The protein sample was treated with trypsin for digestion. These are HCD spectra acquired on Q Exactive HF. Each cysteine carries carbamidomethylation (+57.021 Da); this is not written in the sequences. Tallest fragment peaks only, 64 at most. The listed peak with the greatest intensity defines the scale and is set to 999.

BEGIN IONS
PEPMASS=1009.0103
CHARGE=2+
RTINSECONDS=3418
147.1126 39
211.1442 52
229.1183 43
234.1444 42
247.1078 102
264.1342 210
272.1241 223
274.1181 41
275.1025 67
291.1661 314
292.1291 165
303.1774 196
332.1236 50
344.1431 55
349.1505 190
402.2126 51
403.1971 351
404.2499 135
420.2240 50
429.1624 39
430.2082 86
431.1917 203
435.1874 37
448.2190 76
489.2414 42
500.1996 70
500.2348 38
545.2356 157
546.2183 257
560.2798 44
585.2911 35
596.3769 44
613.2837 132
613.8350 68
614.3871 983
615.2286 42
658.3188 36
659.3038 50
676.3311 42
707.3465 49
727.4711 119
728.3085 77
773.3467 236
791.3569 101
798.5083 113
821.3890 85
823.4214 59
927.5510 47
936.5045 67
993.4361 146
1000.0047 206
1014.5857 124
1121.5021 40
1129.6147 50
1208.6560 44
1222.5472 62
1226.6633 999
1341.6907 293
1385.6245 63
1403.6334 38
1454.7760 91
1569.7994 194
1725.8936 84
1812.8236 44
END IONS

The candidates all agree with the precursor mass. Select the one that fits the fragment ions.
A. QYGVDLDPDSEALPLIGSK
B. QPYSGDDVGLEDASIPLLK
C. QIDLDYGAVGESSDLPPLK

A, QYGVDLDPDSEALPLIGSK.

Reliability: near certain, 99%
Ions assigned:
- y1, 147.1126
- int(LP), 211.1442
- int(DL), 229.1183
- y2, 234.1444
- a2, 264.1342
- int(GVD), 272.1241
- b2-H2O, 274.1181
- b2-NH3, 275.1025
- y3, 291.1661
- b2, 292.1291
- b3-NH3, 332.1236
- int(DLD), 344.1431
- b3, 349.1505
- y4, 404.2499
- a4, 420.2240
- int(PDSE), 429.1624
- b4-H2O, 430.2082
- b4-NH3, 431.1917
- int(YGVD), 435.1874
- b4, 448.2190
- int(PDSEA), 500.1996
- b5-H2O, 545.2356
- b5-NH3, 546.2183
- y6-H2O, 596.3769
- int(PDSEAL), 613.2837
- y12^2+, 613.8350
- y6, 614.3871
- b6-H2O, 658.3188
- b6-NH3, 659.3038
- b6, 676.3311
- y7, 727.4711
- b7-H2O, 773.3467
- b7, 791.3569
- y8, 798.5083
- y9, 927.5510
- prec-H2O^2+, 1000.0047
- y10, 1014.5857
- y11, 1129.6147
- y12-H2O, 1208.6560
- y12, 1226.6633
- y13, 1341.6907
- b13-H2O, 1385.6245
- b13, 1403.6334
- y14, 1454.7760
- y15, 1569.7994
- y17, 1725.8936